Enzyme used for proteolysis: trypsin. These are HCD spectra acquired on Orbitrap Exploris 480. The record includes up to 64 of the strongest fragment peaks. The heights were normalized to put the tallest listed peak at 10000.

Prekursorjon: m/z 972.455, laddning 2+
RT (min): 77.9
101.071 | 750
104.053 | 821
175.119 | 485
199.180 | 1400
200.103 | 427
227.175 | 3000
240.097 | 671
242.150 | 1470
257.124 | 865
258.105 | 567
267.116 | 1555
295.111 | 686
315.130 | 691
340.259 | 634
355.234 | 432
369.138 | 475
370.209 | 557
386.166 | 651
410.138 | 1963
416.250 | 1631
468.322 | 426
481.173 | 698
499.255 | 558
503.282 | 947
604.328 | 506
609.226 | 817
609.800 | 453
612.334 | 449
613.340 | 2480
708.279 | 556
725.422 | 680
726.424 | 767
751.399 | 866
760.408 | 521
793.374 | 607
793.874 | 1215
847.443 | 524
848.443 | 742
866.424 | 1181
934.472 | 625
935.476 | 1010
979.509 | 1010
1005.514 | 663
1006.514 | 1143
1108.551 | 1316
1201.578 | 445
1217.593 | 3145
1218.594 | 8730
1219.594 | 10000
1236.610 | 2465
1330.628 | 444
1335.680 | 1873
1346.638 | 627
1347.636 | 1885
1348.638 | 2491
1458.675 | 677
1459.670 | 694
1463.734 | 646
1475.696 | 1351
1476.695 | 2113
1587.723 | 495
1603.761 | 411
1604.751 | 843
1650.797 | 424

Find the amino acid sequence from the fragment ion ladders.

The precursor's neutral mass is 1942.895 Da, given m/z 972.455 and charge 2+.

y series, C-terminal end first, starting from the mass of water plus a proton (19.018):
y(n) 416.250: +397.232 = a gap of unknown composition
y(n) 503.282: +87.032 = S
y(n) 604.328: +101.046 = T
y(n) 751.399: +147.071 = F
y(n) 866.424: +115.025 = D
y(n) 979.509: +113.085 = L/I
y(n) 1108.551: +129.042 = E
y(n) 1236.610: +128.059 = Q
y(n) 1335.680: +99.070 = V
y(n) 1463.734: +128.054 = Q
What remains between the final y ion and the whole peptide (MH+)? 480.17 = a gap of unknown composition

Beginning at a proton (1.007), read the b ions from the N-terminus:
b2 295.111: +294.104 = possibly F + M(+15.99), or M + Y
b3 410.138: +115.027 = D
b4 481.173: +71.035 = A

Together the steps give <gap 294.104>DAQVQELDFTS<gap 397.232>, with each open stretch written as its mass. Mass does not tell L from I, so L stands for either.

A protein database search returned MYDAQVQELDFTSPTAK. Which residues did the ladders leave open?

294.104 Da is MY, whose residues add up to 294.104.
397.232 Da is PTAK, whose residues add up to 397.233.
Whole peptide: calculated 1942.898 Da, measured 1942.895.

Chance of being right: 99%
Fragment ions:
ion	m/z
y4	416.250
y5	503.282
y6	604.328
y7	751.399
y8	866.424
y9	979.509
y10	1108.551
y11	1236.610
y12	1335.680
y13	1463.734
b2	295.111
b3	410.138
b4	481.173
y11-H2O	1218.594
y11-NH3	1219.594
y11-H2O²⁺	609.800
a2	267.116
int(AQ)	200.103
int(DAQ)	315.130
immonium Q	101.071
immonium M	104.053
Likely also present: LLIQQEPDASSFPNGGIR, 2+, precursor 971.50. Ions: y1 175.119, b2 227.175, b3 340.259, y6 613.340, b6 725.422, y7 760.408, y8 847.443, y9 934.472, y10 1005.514, y12 1217.593, y13 1346.638